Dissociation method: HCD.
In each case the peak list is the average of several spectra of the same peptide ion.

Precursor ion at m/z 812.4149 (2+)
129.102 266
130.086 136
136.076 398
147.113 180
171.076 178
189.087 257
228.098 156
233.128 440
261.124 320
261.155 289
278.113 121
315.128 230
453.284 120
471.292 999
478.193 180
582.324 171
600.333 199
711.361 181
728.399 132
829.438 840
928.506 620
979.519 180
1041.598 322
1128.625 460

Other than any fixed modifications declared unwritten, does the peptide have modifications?
Yes, the peptide is modified: deamidation on Q11.

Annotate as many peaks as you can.
  147.113 y1+ +K
  261.155 y3+ +GG
  471.292 y5+ +PL
  600.333 y6+ +Q(deam)
  728.399 y7+ +Q
  829.438 y8+ +T
  928.506 y9+ +V
  1041.598 y10+ +L
  1128.625 y11+ +S
  189.087 b2+ +ST
  129.102 y1-H2O+
  130.086 y1-NH3+
  711.361 y7-NH3+
  171.076 b2-H2O+
  228.098 b3-H2O+
  315.128 b4-H2O+
  478.193 b5-H2O+
  136.076 imm Y

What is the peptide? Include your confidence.
- STGSYSLVTQQ(deam)PLGGK [probable, 95%]

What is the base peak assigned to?
It is y5+ at m/z 471.292: the last 5 residues (PLGGK), charge 1+.

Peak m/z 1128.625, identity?
Peak m/z 1128.625 -> y11+: the last 11 residues (SLVTQQPLGGK), charge 1+.